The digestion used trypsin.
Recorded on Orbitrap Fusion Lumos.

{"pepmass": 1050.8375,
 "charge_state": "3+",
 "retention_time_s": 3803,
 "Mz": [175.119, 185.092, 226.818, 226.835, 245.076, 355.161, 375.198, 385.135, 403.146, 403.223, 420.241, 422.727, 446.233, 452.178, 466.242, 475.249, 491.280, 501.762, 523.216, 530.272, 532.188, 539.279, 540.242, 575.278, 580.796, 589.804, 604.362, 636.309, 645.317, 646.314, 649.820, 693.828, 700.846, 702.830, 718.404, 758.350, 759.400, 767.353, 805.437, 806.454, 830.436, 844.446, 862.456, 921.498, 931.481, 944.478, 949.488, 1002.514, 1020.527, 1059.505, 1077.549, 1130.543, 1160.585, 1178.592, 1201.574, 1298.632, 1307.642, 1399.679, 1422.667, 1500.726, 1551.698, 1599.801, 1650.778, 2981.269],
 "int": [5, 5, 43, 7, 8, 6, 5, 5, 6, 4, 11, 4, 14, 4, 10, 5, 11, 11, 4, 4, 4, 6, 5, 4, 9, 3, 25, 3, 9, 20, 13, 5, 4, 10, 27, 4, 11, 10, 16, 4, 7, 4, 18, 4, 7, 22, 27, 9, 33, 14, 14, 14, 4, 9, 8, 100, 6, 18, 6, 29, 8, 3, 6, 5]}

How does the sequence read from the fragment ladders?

Taking the precursor at m/z 1050.8375 with its charge of 3+, we get a neutral mass of 3149.491 Da.

y-ion series, C-terminus onward, starting at 19.018 (water plus a proton):
y1 175.119: +156.101 = R
y3 375.198: +200.079 = a gap that could be A + E
y4 446.233: +71.035 = A
y5 575.278: +129.045 = E
y6 646.314: +71.036 = A
y7 759.400: +113.086 = L/I
y8 830.436: +71.036 = A
y9 944.478: +114.042 = N
y10 1059.505: +115.027 = D
y11 1130.543: +71.038 = A
y12 1201.574: +71.031 = A
y13 1298.632: +97.058 = P
y14 1399.679: +101.047 = T
y15 1500.726: +101.047 = T
y16 1599.801: +99.075 = V
Delta (MH+ - last y): 1550.70 = an open gap

The b series goes from the N-terminus, and its starting value is a proton (1.007):
b1 420.241: +419.234 = D with the terminal +304.21
b2 491.280: +71.039 = A
b3 604.362: +113.082 = L/I
b4 718.404: +114.042 = N
b5 805.437: +87.033 = S
b6 862.456: +57.019 = G
b7 949.488: +87.032 = S
b8 1020.527: +71.039 = A
b9 1077.549: +57.022 = G
b10 1178.592: +101.043 = T
b11 1307.642: +129.050 = E
b12 1422.667: +115.025 = D
b13 1551.698: +129.031 = E
b14 1650.778: +99.080 = V

So far the sequence reads [TMTpro]-DALNSGSAGTEDEVTTPAADNALAEA<gap 200.079>R, with masses in place of the unread parts. Read L as L or I.

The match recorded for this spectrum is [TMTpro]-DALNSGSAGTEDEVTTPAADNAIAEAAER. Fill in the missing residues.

200.079: AE, 200.080 by calculation
Peptide mass: 3149.492 Da (calculated).

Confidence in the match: near certain
Peak annotations: {"y1": 175.119, "int(ED)": 245.076, "int(PAAD)": 355.161, "y3": 375.198, "int(GTED)": 403.146, "b1": 420.241, "y4": 446.233, "b2": 491.280, "int(PAADNA)": 540.242, "y5": 575.278, "b3": 604.362, "y6": 646.314, "y13++": 649.820, "b4": 718.404, "y7": 759.400, "b5": 805.437, "y8": 830.436, "b6-H2O": 844.446, "b6": 862.456, "a7": 921.498, "b7-H2O": 931.481, "y9": 944.478, "b7": 949.488, "b8-H2O": 1002.514, "b8": 1020.527, "y10": 1059.505, "b9": 1077.549, "y11": 1130.543, "b10-H2O": 1160.585, "b10": 1178.592, "y12": 1201.574, "y13": 1298.632, "b11": 1307.642, "y14": 1399.679, "b12": 1422.667, "y15": 1500.726, "b13": 1551.698, "y16": 1599.801, "b14": 1650.778}